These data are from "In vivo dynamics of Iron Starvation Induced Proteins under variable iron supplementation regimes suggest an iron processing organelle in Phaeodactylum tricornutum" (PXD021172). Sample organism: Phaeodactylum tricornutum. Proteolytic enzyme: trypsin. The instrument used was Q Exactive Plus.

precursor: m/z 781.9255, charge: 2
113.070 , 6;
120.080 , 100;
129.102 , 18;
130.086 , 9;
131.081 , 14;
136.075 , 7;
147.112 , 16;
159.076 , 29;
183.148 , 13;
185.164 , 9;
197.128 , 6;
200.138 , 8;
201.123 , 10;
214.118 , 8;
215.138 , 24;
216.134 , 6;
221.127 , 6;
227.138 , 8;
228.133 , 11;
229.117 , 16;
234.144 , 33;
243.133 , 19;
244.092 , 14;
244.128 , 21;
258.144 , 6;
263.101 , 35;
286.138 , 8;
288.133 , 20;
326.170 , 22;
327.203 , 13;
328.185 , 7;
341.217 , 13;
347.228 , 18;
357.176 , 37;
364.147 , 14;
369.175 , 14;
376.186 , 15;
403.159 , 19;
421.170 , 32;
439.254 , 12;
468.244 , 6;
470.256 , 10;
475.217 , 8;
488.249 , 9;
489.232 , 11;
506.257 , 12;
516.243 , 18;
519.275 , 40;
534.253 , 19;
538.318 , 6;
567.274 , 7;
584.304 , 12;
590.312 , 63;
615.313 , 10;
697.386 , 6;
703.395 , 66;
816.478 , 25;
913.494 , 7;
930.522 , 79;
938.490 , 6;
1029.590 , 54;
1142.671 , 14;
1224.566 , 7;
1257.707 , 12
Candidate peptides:
  GTFDLVNILAD(cam)LSK - 90%
Mods: carbamidomethylation on D11
Elemental formula: C70H115N17O23
Theoretical neutral mass: 1561.8352 Da
Mass error: +0.8 ppm
Share of listed intensity explained: 80%
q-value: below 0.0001
Source protein: Phosphoglycerate kinase (PGK1, Q9M7P7)
Measured neutral mass: 1561.836 Da
Ions assigned:
147.112	y1
234.144	y2
347.228	y3
519.275	y4
590.312	y5
703.395	y6
816.478	y7
930.522	y8
1029.590	y9
1142.671	y10
1257.707	y11
159.076	b2
421.170	b4
534.253	b5
129.102	y1-H2O
130.086	y1-NH3
216.134	y2-H2O
913.494	y8-NH3
288.133	b3-H2O
403.159	b4-H2O
516.243	b5-H2O
615.313	b6-H2O
131.081	a2
506.257	a5
200.138	NI-CO internal
201.123	LS internal
214.118	VN internal
228.133	NI internal
229.117	DL internal
244.092	AD(cam) internal
258.144	D(cam)L-CO internal
263.101	FD internal
286.138	D(cam)L internal
327.203	LVN internal
328.185	DLV internal
341.217	NIL internal
357.176	LAD(cam) internal
364.147	TFD internal
376.186	FDL internal
470.256	ILAD(cam) internal
120.080	immonium F